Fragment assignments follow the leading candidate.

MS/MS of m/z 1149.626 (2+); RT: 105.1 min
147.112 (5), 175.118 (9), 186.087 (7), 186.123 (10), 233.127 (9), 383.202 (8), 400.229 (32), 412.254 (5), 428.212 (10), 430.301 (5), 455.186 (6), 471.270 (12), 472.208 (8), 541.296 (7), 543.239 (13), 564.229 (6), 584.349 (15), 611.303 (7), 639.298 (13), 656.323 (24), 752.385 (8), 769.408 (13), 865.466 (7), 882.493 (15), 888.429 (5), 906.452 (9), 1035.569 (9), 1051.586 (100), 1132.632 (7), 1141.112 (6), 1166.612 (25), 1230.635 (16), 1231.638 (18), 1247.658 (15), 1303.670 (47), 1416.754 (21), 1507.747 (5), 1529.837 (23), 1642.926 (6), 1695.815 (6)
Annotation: y1 at 175.118; y3 at 400.229; y4 at 471.270; y5 at 584.349; y9 at 1051.586; y10 at 1166.612; y11 at 1303.670; y12 at 1416.754; y13 at 1529.837; y14 at 1642.926; y18^2 at 1035.569; b6 at 656.323; b7 at 769.408; b8 at 882.493; b10 at 1132.632; b11 at 1247.658; y3-NH3 at 383.202; b6-NH3 at 639.298; b7-NH3 at 752.385; b8-NH3 at 865.466; b11-NH3 at 1230.635; prec-NH3^2 at 1141.112; internal NA at 186.087; internal NAIL at 412.254; internal LENA at 428.212; b11-NH3 13C at 1231.638
Best match: LDLENAILIHDPQLELAPQR
Posterior probability: 0.99
PTMs: none | Formula: C102H168N28O32 | Intensity explained: 82% | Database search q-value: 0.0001 | Protein match: CDP-diacylglycerol--serine O-phosphatidyltransferase PssA (pssA, P23830) | Residues the ladder does not order: L1-D2, L3-A6, P12-E15, P18-Q19

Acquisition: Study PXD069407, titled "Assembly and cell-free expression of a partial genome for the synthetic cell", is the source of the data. Conditions of this sample: material: cell-free expression reaction (PURE system); time: 16 h at 37 °C; extract: tryptic digest. Protein digestion was performed with trypsin. The instrument was Q Exactive.